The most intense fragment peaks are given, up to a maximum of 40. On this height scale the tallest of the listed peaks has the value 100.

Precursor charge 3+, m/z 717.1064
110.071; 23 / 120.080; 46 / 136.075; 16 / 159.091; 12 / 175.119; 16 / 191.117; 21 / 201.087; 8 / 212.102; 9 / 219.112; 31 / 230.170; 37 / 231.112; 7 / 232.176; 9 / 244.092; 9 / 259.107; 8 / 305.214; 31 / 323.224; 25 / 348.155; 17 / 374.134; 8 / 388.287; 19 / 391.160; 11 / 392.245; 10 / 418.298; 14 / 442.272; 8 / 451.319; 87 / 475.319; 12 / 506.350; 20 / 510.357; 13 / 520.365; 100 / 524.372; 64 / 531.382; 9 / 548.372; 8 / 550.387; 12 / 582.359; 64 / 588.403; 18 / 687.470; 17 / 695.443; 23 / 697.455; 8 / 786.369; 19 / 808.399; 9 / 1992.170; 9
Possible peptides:
#1 [TMTpro]-SVSDDK[TMTpro]LVFVK[TMTpro] (prob. 0.99)
Modifications: a TMTpro tag on the N-terminus, a TMTpro tag on K6 and a TMTpro tag on K11; Chemical formula: C80[13C]21H168N16[15N]6O27; Theoretical neutral mass: 2148.2976 Da; Bonds covered: 5 of 10; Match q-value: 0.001; Protein's organism: Mus musculus; Neutral mass: 2148.297 Da; Stretches of unproven order: V2-D5, K6-V8
Peak identities: immonium F (120.080), whole tag (305.214), b1 (392.245), y1 (451.319), y2 (550.387), y3 (697.455), b5 (808.399)

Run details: Species sampled: Mus musculus. The sample: material: chondrocytes; extract: total protein (unenriched); fraction: 12. Peptides were generated by digestion with trypsin. Spectrometer: Orbitrap Fusion Lumos.